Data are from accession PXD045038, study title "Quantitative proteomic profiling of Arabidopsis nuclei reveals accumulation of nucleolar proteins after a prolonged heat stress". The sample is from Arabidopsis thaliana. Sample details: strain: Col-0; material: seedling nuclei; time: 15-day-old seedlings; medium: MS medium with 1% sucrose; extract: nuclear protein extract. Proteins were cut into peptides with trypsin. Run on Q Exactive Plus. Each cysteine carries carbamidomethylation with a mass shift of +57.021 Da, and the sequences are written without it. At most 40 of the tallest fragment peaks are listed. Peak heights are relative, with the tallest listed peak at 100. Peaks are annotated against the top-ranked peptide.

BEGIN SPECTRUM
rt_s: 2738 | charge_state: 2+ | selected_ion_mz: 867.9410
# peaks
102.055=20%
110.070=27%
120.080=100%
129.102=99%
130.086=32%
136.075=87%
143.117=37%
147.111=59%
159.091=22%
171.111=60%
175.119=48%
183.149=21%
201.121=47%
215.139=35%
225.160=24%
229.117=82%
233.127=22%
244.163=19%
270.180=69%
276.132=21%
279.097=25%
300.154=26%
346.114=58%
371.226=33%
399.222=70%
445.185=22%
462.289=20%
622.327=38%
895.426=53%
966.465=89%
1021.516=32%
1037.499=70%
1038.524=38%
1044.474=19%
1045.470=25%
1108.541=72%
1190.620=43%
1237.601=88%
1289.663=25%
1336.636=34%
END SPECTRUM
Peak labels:
mz,ion
147.111,y1 +K
462.289,y4 +TTL
622.327,y5 +C
895.426,y7 +CL
966.465,y8 +A
1037.499,y9 +A
1108.541,y10 +A
1237.601,y11 +E
1336.636,y12 +V
171.111,b2 +GL
270.180,b3 +V
399.222,b4 +E
129.102,y1-H2O
130.086,y1-NH3
143.117,a2
371.226,a4
201.121,int VE-CO
215.139,int TL
229.117,int VE
300.154,int VEA
102.055,immonium E
Best hit: GLVEVEAAACLCTTLK (0.99)
Mass error: -1.0 ppm; Explained intensity: 63%; Backbone bonds with an ion: 11 of 15; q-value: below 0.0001; Measured neutral mass: 1733.867 Da; Residues whose order the peaks leave open: G1-L2, C10-L11, T13-L15